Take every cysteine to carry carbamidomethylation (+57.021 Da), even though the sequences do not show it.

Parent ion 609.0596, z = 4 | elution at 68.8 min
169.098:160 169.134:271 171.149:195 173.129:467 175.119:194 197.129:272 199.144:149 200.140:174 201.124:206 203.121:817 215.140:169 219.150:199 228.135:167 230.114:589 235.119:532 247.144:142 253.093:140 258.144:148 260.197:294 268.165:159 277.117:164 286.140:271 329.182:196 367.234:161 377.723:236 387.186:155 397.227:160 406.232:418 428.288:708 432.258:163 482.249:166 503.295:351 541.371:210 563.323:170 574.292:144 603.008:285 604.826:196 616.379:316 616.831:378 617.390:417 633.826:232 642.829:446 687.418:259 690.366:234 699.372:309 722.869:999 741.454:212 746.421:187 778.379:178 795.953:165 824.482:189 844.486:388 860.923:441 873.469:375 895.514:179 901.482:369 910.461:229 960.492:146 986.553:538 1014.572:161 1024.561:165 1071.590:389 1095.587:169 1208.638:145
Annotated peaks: 175.119 is y1+, 432.258 is y4+, 503.295 is y5+, 616.379 is y6+, 687.418 is y7+, 824.482 is y8+, 895.514 is y9+, 1024.561 is y10+, 1095.587 is y11+, 616.831 is y12++, 722.869 is y14++, 482.249 is y14+++, 860.923 is y16++, 574.292 is y16+++, 910.461 is y17++, 286.140 is b3+, 387.186 is b4+, 778.379 is y15-H2O++, 258.144 is a3+, 329.182 is int TQV
Putative peptide: DGLTQVVFEPDHAEAHALAGSLR (near certain)
Formula: C106H165N31O35 | Monoisotopic mass: 2432.2084 Da | Mass error: +0.4 ppm | Backbone bonds with an ion: 15 of 22 | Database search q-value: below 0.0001 | Species: Myxococcus xanthus | Residues whose order the peaks leave open: D1-L3, Q5-V6, F8-E9, P10-D11, G20-L22
Probably mixed in: HPVAVLHGLCAELPALK (3+), giving 235.119 is b2+, 260.197 is y2+, 428.288 is y4+, 541.371 is y5+, 741.454 is y7+, 901.482 is y8+, 1014.572 is y9+, 1071.590 is y10+

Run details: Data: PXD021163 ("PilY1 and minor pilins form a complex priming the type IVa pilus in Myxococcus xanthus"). In terms of species, the sample is from Myxococcus xanthus DK 1622. Conditions of this sample: strain: DK1622 derivative. Cleaved with trypsin. Spectra from Q Exactive.